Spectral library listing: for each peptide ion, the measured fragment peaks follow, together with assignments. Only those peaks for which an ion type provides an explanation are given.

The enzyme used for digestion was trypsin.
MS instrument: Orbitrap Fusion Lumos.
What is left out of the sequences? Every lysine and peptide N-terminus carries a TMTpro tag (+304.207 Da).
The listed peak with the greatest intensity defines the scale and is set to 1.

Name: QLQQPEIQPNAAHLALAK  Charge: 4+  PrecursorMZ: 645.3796
(110.071; 0.08) (immonium H)
(199.107; 0.09) (internal PE-CO)
(227.102; 0.29) (internal PE)
(242.149; 0.09) (internal LQ)
(283.139; 0.05) (internal PNA)
(305.214; 0.08) (whole tag)
(340.186; 0.14) (internal PEI)
(354.176; 0.05) (internal QQP)
(393.226; 0.03) (internal AAHL)
(405.277; 0.06) (a1)
(433.273; 1.00) (b1)
(451.319; 0.29) (y1)
(468.243; 0.11) (internal QPEI)
(478.813; 0.09) (y6++)
(491.235; 0.12) (internal PNAAH)
(518.361; 0.07) (a2)
(522.357; 0.33) (y2)
(529.328; 0.04) (b2-NH3)
(546.357; 0.61) (b2)
(604.319; 0.10) (internal PNAAHL)
(635.441; 0.26) (y3)
(655.398; 0.47) (y10++)
(674.415; 0.58) (b3)
(706.478; 0.42) (y4)
(710.917; 0.19) (y11-NH3++)
(774.479; 0.06) (a4)
(775.967; 0.08) (y12++)
(785.448; 0.04) (b4-NH3)
(802.473; 0.42) (b4)
(819.561; 0.23) (y5)
(889.016; 0.30) (y14++)
(944.046; 0.02) (y15-H2O++)
(944.538; 0.03) (y15-NH3++)
(956.622; 0.15) (y6)
(1011.545; 0.03) (b6-NH3)
(1027.658; 0.06) (y7)
(1028.561; 0.07) (b6)
(1098.695; 0.03) (y8)
(1212.743; 0.02) (y9)
(1309.790; 0.15) (y10)
Conf.: very high, 99%

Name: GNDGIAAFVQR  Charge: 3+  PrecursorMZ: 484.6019
(120.081; 0.10) (immonium F)
(175.119; 0.11) (y1)
(286.151; 0.06) (y2-NH3)
(290.150; 0.06) (internal AAF)
(303.178; 0.07) (y2)
(305.215; 0.09) (whole tag)
(362.236; 0.26) (b1)
(402.247; 0.15) (y3)
(476.280; 0.18) (b2)
(549.314; 0.32) (y4)
(591.305; 0.16) (b3)
(620.352; 0.32) (y5)
(648.328; 1.00) (b4)
(691.388; 0.55) (y6)
(733.419; 0.06) (a5)
(761.411; 0.07) (b5)
(804.470; 0.02) (y7)
(832.452; 0.03) (b6)
Conf.: very high, 99%

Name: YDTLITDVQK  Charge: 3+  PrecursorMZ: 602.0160
(281.678; 0.04) (y2-NH3++)
(305.215; 0.13) (whole tag)
(312.155; 0.04) (internal DTL-H2O)
(330.166; 0.04) (internal DTL)
(451.320; 1.00) (y1)
(468.278; 0.06) (b1)
(561.371; 0.06) (y2-H2O)
(562.355; 0.15) (y2-NH3)
(579.379; 0.46) (y2)
(666.344; 0.12) (b3-H2O)
(678.450; 0.13) (y3)
(684.353; 0.54) (b3)
(769.444; 0.12) (a4)
(779.425; 0.06) (b4-H2O)
(793.474; 0.12) (y4)
(797.436; 0.94) (b4)
(894.519; 0.08) (y5)
(910.520; 0.11) (b5)
(1126.600; 0.07) (b7)
Conf.: very high, 99%

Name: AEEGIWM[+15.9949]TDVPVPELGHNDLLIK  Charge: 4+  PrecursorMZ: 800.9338
(159.091; 0.30) (immonium W)
(169.133; 0.10) (internal VP-CO)
(197.128; 0.05) (internal VP)
(217.081; 0.02) (internal TD)
(227.102; 0.04) (internal PE)
(231.079; 0.02) (internal M[+15.9949]T-H2O)
(249.090; 0.07) (internal M[+15.9949]T)
(305.215; 0.02) (whole tag)
(334.122; 0.07) (internal WM[+15.9949])
(340.185; 0.04) (internal PEL)
(346.105; 0.05) (internal M[+15.9949]TD-H2O)
(364.116; 0.09) (internal M[+15.9949]TD)
(376.250; 0.07) (b1)
(413.202; 0.02) (internal TDVP)
(451.320; 0.33) (y1)
(463.186; 0.02) (internal M[+15.9949]TDV)
(505.293; 0.07) (b2)
(534.265; 0.04) (internal PELGH)
(550.195; 0.10) (internal WM[+15.9949]TD)
(564.403; 0.24) (y2)
(578.853; 0.06) (y7++)
(607.364; 0.03) (y8++)
(634.337; 0.10) (b3)
(663.906; 0.09) (y9++)
(677.486; 0.15) (y3)
(691.357; 0.44) (b4)
(767.947; 0.03) (y11-H2O++)
(768.446; 0.10) (y11-NH3++)
(776.446; 0.23) (a5)
(776.952; 0.72) (y11++)
(786.430; 0.04) (b5-H2O)
(790.568; 0.11) (y4)
(804.440; 1.00) (b5)
(826.487; 0.04) (y12++)
(866.009; 0.03) (y13-H2O++)
(875.013; 0.33) (y13++)
(905.601; 0.06) (y5)
(924.544; 0.06) (y14++)
(962.522; 0.05) (a6)
(990.520; 0.23) (b6)
(1019.643; 0.07) (y6)
(1137.548; 0.03) (b7)
(1156.696; 0.03) (y7)
(1213.727; 0.07) (y8)
(1289.624; 0.02) (b9-CH4SO)
(1326.797; 0.03) (y9)
(1353.620; 0.03) (b9)
(1452.700; 0.02) (b10)
(1552.893; 0.07) (y11)
(1749.008; 0.02) (y13)
Conf.: very high, 99%